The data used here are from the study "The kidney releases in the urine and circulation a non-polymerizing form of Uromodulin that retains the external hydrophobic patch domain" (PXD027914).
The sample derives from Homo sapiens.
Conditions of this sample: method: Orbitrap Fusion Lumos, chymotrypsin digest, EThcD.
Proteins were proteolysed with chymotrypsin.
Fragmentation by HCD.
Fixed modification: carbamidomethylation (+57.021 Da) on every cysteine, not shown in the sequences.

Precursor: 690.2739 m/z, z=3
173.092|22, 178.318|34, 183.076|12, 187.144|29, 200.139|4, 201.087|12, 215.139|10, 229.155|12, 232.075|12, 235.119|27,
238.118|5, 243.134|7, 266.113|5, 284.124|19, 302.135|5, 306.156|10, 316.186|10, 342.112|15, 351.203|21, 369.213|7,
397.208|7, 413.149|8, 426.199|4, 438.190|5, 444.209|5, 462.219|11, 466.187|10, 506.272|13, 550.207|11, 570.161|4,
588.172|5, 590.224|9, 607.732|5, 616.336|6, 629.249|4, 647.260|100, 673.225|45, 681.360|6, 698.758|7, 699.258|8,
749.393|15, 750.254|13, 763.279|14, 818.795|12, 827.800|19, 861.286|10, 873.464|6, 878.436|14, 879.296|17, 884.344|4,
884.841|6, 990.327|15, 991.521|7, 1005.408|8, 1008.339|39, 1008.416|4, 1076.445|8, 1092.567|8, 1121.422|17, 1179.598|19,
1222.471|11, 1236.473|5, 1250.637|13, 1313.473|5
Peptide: EATLEECCAKDDPHACY (99%)
Modifications: only the fixed ones
Theoretical neutral mass: 2067.7972 Da
Share of listed intensity explained: 38%
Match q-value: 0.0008
Source protein: Albumin (ALB, P02769)
Position in protein: 377-393
Taxon: Bos taurus
Order not shown by the fragments: E1-A2, K10-D12, C16-Y17
Fragment annotation:
  173.09 a2
  183.08 b2-H2O
  201.09 b2
  284.12 b3-H2O
  302.14 b3
  306.16 internal-PHA
  342.11 y2
  397.21 b4-H2O
  413.15 y3
  466.19 internal-PHAC
  550.21 y4
  647.26 y5
  698.76 y11++
  699.26 y11++ iso1
  763.28 y12++
  818.80 y13-H2O++
  827.80 y13++
  884.34 y14++
  884.84 y14++ iso1
  1005.41 y8
  1076.45 y9
  1236.47 y10
Apparently also in the isolation window: KASTLESGVPSRF (2+, m/z 689.87): b2 200.14, y4 506.27, y7 749.39, b9 873.46, y8 878.44, y9 991.52, y10 1092.57, y11 1179.60, y12 1250.64